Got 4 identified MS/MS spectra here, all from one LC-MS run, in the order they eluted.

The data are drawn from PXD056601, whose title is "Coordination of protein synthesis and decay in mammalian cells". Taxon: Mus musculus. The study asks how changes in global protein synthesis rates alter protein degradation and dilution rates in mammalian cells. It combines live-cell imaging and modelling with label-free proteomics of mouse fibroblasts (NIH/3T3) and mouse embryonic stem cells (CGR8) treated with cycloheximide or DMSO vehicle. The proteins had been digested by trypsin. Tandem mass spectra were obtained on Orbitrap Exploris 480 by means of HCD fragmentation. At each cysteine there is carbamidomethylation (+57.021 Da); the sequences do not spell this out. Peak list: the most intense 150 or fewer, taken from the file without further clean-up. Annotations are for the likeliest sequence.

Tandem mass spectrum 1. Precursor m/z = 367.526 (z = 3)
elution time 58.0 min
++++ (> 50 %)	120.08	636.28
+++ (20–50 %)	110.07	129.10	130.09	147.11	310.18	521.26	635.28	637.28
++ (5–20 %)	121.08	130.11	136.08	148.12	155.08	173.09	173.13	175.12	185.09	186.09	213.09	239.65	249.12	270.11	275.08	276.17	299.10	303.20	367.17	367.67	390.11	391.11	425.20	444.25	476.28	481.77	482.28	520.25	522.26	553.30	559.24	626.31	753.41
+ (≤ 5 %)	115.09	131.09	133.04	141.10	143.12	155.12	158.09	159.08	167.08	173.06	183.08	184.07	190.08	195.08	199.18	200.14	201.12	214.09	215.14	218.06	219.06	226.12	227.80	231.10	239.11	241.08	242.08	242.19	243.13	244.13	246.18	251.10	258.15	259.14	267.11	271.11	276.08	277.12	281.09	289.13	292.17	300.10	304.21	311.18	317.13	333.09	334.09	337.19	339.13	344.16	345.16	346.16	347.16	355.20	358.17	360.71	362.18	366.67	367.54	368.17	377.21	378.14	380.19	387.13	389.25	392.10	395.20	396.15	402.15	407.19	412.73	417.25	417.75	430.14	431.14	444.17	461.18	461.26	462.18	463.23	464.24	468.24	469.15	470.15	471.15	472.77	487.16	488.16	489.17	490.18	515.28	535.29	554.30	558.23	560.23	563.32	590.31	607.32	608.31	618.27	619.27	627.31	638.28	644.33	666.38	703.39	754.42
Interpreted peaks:
* 147.11 = y1 +K
* 310.18 = y2 +Y
* 425.20 = y3 +D
* 553.30 = y4 +K
* 666.38 = y5 +I
* 753.41 = y6 +S
* 377.21 = y6++
* 412.73 = y7++ +A
* 277.12 = b2 +FE
* 129.10 = y1-H2O
* 130.09 = y1-NH3
* 292.17 = y2-H2O
* 407.19 = y3-H2O
* 535.29 = y4-H2O
* 468.24 = y8-H2O++
* 249.12 = a2
* 444.25 = internal-SIKD
* 120.08 = imm. F
* 136.08 = imm. Y
* 121.08 = imm. F iso1
* 130.11 = y1-H2O iso1
* 131.09 = y1-NH3 iso1
* 148.12 = y1 iso1
* 311.18 = y2 iso1
* 554.30 = y4 iso1
* 754.42 = y6 iso1
Potential peptides:
#1 FEASIKDYK	99%

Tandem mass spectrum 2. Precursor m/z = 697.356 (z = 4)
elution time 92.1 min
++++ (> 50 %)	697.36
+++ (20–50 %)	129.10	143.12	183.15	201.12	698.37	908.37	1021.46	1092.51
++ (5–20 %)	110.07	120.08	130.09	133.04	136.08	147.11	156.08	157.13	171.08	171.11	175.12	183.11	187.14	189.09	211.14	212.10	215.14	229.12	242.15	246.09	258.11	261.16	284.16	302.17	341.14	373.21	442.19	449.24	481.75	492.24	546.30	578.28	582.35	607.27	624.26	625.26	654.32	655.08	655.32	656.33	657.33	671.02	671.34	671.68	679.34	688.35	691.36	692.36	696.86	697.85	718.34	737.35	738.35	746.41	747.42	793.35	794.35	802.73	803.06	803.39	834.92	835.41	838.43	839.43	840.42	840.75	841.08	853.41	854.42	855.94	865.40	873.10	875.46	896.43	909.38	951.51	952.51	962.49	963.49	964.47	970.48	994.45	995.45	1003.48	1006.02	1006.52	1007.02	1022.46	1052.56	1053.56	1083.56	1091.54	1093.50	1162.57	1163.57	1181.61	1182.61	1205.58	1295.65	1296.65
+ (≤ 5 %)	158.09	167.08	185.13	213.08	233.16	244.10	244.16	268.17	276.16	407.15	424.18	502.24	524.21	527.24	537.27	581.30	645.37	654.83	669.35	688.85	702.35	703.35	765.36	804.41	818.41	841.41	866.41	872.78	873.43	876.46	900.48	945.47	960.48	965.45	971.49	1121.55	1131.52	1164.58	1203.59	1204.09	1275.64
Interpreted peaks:
* 175.12 = y1 +R
* 546.30 = y4 +NKE
* 645.37 = y5 +V
* 746.41 = y6 +T
* 875.46 = y7 +E
* 962.49 = y8 +S
* 481.75 = y8++
* 1091.54 = y9 +E
* 1162.57 = y10 +A
* 1275.64 = y11 +L
* 718.34 = y12++ +C
* 896.43 = y16++
* 960.48 = y17++ +K
* 1203.59 = y23++
* 802.73 = y23+++
* 840.42 = y24+++ +L
* 872.78 = y25+++ +P
* 654.83 = y25++++
* 171.11 = b2 +AV
* 268.17 = b3 +P
* 1181.61 = b13
* 158.09 = y1-NH3
* 945.47 = y8-NH3
* 537.27 = y9-H2O++
* 679.34 = b8-H2O
* 804.41 = b17-NH3++
* 143.12 = a2
* 527.24 = internal-PLGGSD
* 133.04 = imm. C(cam)
* 655.08 = y25++++ iso1
* 747.42 = y6 iso1
* 803.06 = y23+++ iso1
* 803.39 = y23+++ iso2
* 873.10 = y25+++ iso1
* 873.43 = y25+++ iso2
* 876.46 = y7 iso1
* 963.49 = y8 iso1
* 1163.57 = y10 iso1
* 1164.58 = y10 iso2
* 1204.09 = y23++ iso1
Potential peptides:
#1 AVPLGGSDGLKADGLCLAESETVNKER	99%
Likely also present: STLAIDWDSETR/2 at m/z 697.33, with b2 189.09, y2 276.16, b3 302.17, b4 373.21, y4 492.24, y5 607.27, y6 793.35, y7 908.37, y8 1021.46, y10 1205.58

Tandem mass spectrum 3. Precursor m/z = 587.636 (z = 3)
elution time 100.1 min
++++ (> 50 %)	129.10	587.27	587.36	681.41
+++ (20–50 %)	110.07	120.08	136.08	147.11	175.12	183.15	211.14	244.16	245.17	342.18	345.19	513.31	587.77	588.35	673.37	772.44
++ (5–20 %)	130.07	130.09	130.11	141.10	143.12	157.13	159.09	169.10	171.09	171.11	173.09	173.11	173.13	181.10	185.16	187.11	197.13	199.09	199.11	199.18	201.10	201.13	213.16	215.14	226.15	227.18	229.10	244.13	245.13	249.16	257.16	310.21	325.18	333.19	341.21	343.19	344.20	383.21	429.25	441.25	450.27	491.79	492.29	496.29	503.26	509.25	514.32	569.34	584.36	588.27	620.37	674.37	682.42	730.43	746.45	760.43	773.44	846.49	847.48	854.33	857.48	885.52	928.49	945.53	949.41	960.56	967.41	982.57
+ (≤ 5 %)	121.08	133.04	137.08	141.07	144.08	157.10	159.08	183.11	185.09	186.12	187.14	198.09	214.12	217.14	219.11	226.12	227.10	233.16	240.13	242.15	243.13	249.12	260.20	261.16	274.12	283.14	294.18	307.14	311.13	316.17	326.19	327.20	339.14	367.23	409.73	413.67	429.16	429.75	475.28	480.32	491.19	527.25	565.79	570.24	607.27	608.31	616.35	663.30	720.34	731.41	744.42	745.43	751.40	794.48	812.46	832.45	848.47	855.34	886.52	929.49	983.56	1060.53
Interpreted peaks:
* 175.12 = y1 +R
* 513.31 = y4 +PLQ
* 257.16 = y4++
* 584.36 = y5 +A
* 681.41 = y6 +P
* 341.21 = y6++
* 794.48 = y7 +L
* 491.19 = b4
* 854.33 = b7 +DTF
* 967.41 = b8 +L
* 496.29 = y4-NH3
* 569.34 = y10-H2O++
* 949.41 = b8-H2O
* 120.08 = imm. F
* 133.04 = imm. C(cam)
* 121.08 = imm. F iso1
* 514.32 = y4 iso1
* 682.42 = y6 iso1
* 855.34 = b7 iso1
Potential peptides:
#1 SCKDDTFLLPAPLQR	90%

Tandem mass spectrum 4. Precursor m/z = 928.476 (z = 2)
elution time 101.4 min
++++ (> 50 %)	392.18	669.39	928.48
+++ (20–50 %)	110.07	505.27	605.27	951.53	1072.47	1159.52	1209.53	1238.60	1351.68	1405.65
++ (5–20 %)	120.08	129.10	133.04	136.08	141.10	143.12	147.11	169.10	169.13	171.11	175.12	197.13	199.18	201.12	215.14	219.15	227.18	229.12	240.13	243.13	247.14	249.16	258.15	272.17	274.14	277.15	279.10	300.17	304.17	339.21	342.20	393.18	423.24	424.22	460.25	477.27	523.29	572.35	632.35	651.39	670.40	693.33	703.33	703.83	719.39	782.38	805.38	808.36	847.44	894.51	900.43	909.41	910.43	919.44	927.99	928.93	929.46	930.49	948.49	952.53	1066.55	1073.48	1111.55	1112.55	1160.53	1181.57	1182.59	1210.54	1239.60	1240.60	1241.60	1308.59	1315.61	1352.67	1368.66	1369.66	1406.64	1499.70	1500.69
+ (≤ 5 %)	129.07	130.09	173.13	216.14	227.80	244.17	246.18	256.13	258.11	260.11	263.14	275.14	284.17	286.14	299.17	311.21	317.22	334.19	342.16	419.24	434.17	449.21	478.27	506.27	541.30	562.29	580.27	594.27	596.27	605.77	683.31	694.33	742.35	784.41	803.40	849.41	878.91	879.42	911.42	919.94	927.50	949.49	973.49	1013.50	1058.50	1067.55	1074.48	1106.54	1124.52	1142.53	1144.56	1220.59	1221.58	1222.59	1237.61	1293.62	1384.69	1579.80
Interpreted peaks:
* 147.11 = y1 +K
* 246.18 = y2 +V
* 317.22 = y3 +A
* 669.39 = y7
* 894.51 = y9 +PQ
* 951.53 = y10 +G
* 1066.55 = y11 +D
* 1181.57 = y12 +D
* 1238.60 = y13 +G
* 1351.68 = y14 +L
* 1579.80 = y16 +DI
* 277.15 = b2 +IY
* 392.18 = b3 +D
* 505.27 = b4 +I
* 129.10 = y1-H2O
* 130.09 = y1-NH3
* 651.39 = y7-H2O
* 1220.59 = y13-H2O
* 249.16 = a2
* 477.27 = a4
* 928.48 = precursor++
* 256.13 = internal-PSA
* 286.14 = internal-LGD
* 342.20 = internal-DIL
* 424.22 = internal-PPSAA
* 523.29 = internal-PPSAAV
* 136.08 = imm. Y
* 393.18 = b3 iso1
* 478.27 = a4 iso1
* 506.27 = b4 iso1
* 670.40 = y7 iso1
* 952.53 = y10 iso1
* 1067.55 = y11 iso1
* 1221.58 = y13-H2O iso1
* 1222.59 = y13-H2O iso2
* 1239.60 = y13 iso1
* 1240.60 = y13 iso2
* 1241.60 = y13 iso3
* 1352.67 = y14 iso1
Potential peptides:
#1 IYDILGDDGPQPPSAAVK	99%